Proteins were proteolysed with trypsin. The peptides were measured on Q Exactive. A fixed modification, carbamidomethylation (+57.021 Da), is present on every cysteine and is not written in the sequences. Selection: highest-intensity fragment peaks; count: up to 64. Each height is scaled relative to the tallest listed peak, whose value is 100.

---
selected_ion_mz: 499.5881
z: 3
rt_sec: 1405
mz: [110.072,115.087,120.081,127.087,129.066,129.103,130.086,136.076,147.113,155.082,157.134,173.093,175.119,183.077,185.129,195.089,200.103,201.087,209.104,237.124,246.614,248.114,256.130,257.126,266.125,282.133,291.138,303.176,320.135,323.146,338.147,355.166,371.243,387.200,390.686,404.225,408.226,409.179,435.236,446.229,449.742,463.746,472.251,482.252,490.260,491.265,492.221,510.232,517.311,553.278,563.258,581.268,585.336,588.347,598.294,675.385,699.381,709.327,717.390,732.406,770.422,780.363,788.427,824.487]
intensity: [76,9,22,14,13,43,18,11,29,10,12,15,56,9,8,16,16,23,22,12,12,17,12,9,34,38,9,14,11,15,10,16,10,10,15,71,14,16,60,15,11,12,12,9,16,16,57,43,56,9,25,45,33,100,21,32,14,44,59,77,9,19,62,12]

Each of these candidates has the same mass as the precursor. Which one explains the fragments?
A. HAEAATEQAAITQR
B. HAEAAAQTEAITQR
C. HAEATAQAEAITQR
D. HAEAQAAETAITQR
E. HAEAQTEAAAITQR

The answer is HAEATAQAEAITQR, option C. Compare the matched b and y ions: 10 for A, 11 for B, 17 for C, 8 for D and 8 for E.

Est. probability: 99%
Explained peaks:
  110.072 immonium H
  155.082 int(AT-H2O)
  157.134 int(AI-CO)
  173.093 int(AT)
  175.119 y1
  183.077 int(AE-H2O)
  185.129 int(AI)
  200.103 int(AQ)
  201.087 int(AE)
  209.104 b2
  246.614 b5-H2O^2
  282.133 b6-H2O^2
  291.138 b6^2
  303.176 y2
  320.135 b3-H2O
  338.147 b3
  355.166 b7^2
  387.200 y3-NH3
  390.686 b8^2
  404.225 y3
  409.179 b4
  449.742 y8-H2O^2
  492.221 b5-H2O
  510.232 b5
  517.311 y4
  563.258 b6-H2O
  581.268 b6
  588.347 y5
  699.381 y6-H2O
  709.327 b7
  717.390 y6
  770.422 y7-H2O
  780.363 b8
  788.427 y7